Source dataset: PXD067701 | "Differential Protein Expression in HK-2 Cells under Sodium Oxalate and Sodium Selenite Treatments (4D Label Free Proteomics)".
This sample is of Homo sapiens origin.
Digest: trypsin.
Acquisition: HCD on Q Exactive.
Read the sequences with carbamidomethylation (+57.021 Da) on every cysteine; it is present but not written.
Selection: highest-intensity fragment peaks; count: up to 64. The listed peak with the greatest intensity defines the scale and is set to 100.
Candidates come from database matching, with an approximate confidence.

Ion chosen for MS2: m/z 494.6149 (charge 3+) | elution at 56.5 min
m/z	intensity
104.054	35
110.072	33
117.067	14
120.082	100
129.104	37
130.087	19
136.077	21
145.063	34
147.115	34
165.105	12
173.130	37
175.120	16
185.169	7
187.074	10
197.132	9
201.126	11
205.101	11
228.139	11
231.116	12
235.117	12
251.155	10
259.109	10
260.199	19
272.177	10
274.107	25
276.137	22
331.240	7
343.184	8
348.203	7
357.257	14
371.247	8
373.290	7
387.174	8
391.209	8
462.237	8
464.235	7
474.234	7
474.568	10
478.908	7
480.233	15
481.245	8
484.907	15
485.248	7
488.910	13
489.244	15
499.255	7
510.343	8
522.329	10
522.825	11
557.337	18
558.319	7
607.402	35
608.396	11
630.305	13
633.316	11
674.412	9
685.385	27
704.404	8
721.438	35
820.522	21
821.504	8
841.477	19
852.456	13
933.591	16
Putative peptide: SGEFQIVNPHLLK
Conf.: high
Elemental formula: C68H108N18O19 | Monoisotopic mass: 1480.8038 Da | Mass error: +12.8 ppm | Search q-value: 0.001 | Precursor neutral mass: 1480.823 Da | Termini: one end was not made by the enzyme | Residues whose order the peaks leave open: S1-G2, F4-Q5
Peak assignments: 110.07 H immonium, 117.07 a2, 120.08 F immonium, 129.10 y1-H2O, 130.09 y1-NH3, 145.06 b2, 147.12 y1, 260.20 y2, 274.11 b3, 373.29 y3, 510.34 y4, 522.83 y9-NH3 2+, 607.40 y5, 704.40 y6-NH3, 721.44 y6, 820.52 y7, 933.59 y8